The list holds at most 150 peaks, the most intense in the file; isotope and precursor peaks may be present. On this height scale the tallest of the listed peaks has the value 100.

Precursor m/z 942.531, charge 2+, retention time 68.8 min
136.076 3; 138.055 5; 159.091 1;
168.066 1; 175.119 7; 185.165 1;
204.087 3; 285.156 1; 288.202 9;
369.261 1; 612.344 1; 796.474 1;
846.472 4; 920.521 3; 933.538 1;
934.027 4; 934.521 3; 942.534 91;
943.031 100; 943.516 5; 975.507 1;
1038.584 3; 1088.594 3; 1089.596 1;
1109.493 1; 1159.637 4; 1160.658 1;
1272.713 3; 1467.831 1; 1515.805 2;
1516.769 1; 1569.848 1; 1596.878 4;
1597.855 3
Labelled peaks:
ion	m/z
y1	175.119
a2	185.165
y2	288.202
b3	369.261
b5	612.344
b7	796.474
y7	846.472
p-H2O²⁺	933.538
p-NH3²⁺	934.027
p-NH3²⁺ isotope	934.521
p²⁺	942.534
p²⁺ isotope	943.031
y8	975.507
b9	1038.584
y9	1088.594
y9 isotope	1089.596
y10	1159.637
y11	1272.713
b13	1467.831
y13	1515.805
b14	1596.878
Matches:
1. VLRNELALETTLNEIR - very strong
Modified residues: none
Chemical formula: C81H142N24O27
Calculated monoisotopic mass: 1883.0476 Da
Backbone bonds with an ion: 9 of 15
Source protein: Uncharacterized protein (DPMN_133661, A0A9D4FUR4)
Location: 41-56
Protein's organism: Dreissena polymorpha
Measured neutral mass: 1883.047 Da
Order not fixed by the main ion series: V1-R3, N4-E5, T10-N13

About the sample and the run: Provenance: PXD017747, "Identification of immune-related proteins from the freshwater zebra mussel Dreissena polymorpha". Species sampled: Dreissena polymorpha. Protease for the digest: trypsin. Run on Q Exactive HF.